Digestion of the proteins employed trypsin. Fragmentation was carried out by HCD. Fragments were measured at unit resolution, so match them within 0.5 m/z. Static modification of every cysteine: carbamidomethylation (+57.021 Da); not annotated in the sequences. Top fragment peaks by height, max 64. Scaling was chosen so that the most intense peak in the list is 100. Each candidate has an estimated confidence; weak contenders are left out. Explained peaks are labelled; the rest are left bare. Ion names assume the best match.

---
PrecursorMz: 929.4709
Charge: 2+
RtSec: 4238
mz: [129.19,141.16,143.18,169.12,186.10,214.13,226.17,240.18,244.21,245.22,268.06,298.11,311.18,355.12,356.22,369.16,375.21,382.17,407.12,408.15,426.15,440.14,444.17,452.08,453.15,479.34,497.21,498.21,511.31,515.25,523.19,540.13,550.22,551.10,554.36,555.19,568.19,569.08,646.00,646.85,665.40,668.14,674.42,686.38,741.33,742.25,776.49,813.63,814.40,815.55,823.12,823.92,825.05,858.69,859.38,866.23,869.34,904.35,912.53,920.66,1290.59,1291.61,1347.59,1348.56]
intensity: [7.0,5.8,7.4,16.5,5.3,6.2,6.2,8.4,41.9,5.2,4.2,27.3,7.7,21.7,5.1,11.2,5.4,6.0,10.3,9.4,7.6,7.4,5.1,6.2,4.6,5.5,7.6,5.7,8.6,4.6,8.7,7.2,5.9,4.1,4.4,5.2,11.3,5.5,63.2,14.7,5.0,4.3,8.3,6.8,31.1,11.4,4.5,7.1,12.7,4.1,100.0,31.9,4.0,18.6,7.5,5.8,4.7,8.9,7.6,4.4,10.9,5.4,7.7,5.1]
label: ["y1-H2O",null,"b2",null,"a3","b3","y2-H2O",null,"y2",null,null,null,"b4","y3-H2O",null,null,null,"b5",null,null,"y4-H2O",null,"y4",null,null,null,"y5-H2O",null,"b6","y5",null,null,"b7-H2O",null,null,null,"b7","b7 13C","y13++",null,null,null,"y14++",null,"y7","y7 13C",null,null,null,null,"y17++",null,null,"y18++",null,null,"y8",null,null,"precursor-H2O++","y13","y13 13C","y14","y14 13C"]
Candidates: {"AAAPAEGPPGGIQPEAAEPK": "near certain"}
Mods: none | Chemical formula: C81H128N22O28 | Theoretical neutral mass: 1856.9268 Da | Backbone bonds with an ion: 11 of 19 | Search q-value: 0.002 | Observed mass: 1856.927 Da